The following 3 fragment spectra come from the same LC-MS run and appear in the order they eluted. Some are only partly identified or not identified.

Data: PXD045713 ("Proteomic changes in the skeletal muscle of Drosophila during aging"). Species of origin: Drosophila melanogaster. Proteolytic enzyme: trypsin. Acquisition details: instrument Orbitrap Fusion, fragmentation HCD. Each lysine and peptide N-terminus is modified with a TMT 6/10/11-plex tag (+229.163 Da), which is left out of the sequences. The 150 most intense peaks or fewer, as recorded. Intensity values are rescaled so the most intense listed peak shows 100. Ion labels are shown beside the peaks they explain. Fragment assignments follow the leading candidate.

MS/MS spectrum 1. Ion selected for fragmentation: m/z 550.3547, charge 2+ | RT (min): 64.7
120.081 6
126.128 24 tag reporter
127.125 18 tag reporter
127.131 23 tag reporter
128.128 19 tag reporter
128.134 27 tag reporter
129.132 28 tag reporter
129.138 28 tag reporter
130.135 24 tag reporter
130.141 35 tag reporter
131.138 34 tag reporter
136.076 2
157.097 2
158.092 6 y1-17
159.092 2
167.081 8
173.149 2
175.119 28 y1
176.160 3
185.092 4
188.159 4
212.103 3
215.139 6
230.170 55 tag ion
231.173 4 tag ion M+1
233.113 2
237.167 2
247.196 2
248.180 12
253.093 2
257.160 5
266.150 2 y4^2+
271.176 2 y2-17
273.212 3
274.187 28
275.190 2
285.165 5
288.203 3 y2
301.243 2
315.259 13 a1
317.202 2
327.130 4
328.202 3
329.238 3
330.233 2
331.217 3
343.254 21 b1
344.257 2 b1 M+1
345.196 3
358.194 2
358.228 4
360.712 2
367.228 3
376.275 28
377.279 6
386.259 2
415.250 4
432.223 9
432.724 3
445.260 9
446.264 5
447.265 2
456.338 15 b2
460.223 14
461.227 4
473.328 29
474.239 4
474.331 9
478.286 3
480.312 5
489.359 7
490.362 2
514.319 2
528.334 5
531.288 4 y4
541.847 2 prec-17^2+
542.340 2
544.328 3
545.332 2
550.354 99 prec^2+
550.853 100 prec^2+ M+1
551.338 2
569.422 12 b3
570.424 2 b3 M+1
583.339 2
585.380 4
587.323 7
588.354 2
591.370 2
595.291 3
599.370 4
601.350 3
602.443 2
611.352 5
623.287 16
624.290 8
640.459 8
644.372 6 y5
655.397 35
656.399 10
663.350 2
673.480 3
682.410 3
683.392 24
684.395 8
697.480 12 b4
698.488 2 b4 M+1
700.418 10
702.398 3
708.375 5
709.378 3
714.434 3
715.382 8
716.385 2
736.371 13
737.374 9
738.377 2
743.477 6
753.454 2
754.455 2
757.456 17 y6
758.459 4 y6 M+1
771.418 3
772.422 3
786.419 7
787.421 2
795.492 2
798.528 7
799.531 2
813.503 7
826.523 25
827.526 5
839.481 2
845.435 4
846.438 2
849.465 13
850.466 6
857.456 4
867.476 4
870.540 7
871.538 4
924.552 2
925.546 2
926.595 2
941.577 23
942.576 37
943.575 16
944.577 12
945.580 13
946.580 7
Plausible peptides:
1. ILLQDLR - 0.75

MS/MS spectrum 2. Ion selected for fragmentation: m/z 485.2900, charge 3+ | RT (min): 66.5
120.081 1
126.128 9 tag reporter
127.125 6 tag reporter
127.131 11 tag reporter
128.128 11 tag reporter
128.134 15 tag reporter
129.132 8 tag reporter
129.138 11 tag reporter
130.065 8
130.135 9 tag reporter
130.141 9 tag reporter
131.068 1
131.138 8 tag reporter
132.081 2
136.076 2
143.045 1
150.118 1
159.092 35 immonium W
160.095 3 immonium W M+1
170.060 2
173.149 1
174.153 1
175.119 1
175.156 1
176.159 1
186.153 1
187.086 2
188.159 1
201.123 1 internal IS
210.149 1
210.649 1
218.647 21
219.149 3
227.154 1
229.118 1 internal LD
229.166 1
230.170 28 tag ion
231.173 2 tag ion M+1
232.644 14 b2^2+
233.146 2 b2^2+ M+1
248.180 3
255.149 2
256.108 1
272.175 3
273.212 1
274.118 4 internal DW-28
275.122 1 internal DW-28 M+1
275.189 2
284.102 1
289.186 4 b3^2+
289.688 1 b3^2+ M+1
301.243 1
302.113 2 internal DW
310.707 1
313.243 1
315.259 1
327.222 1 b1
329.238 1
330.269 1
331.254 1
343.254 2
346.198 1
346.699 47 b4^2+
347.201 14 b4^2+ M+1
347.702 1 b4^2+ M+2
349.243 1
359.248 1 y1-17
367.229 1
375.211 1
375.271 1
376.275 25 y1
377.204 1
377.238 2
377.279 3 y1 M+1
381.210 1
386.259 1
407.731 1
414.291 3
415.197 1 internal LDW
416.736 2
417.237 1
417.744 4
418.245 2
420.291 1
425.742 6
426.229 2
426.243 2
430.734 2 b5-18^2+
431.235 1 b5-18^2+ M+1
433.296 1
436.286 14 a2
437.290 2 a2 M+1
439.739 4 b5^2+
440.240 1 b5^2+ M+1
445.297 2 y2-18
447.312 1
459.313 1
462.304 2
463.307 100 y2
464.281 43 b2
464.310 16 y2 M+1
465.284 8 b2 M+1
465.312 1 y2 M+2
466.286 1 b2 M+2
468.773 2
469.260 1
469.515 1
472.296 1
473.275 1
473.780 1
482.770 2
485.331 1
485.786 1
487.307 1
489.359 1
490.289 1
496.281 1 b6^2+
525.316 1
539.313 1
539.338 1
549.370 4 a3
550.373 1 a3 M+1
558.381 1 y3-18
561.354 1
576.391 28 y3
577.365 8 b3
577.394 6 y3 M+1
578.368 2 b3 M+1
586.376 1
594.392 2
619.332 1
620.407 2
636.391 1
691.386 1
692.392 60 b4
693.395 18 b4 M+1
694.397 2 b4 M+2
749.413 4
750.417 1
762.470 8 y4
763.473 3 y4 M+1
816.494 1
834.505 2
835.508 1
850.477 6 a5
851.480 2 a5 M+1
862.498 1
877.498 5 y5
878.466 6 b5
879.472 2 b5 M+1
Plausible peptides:
1. PHLDWISK - 0.90

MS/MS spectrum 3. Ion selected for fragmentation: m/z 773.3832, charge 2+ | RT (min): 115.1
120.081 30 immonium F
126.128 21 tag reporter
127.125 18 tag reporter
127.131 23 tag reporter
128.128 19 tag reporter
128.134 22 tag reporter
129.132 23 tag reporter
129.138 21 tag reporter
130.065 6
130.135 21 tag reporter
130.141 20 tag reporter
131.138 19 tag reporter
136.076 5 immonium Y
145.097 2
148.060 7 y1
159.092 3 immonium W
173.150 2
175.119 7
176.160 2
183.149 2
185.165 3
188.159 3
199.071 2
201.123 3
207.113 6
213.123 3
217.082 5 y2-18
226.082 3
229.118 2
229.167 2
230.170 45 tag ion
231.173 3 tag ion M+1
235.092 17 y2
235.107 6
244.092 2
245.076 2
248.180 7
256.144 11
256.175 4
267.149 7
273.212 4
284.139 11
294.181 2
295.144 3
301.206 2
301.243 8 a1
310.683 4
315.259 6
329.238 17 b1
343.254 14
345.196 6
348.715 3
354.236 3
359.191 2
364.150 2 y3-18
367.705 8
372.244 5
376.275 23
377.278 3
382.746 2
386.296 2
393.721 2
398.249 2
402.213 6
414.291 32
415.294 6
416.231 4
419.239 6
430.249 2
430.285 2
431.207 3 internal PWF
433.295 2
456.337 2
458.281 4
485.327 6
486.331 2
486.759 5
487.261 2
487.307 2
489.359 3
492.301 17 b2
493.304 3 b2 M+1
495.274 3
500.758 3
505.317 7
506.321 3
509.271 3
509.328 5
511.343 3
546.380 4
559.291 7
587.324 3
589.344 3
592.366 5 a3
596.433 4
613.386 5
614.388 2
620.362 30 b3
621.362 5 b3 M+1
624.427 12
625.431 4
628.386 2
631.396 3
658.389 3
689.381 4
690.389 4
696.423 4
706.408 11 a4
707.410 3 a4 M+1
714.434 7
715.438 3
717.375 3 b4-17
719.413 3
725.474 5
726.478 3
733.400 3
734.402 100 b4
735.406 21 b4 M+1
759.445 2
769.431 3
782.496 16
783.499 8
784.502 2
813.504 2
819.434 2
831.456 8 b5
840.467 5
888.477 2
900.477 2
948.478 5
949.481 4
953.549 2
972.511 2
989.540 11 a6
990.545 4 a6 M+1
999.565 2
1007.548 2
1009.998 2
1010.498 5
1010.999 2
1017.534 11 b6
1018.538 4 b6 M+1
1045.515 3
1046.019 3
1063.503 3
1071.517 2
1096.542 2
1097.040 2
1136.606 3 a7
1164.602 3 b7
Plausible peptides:
1. VYQNPWFFSE - 0.99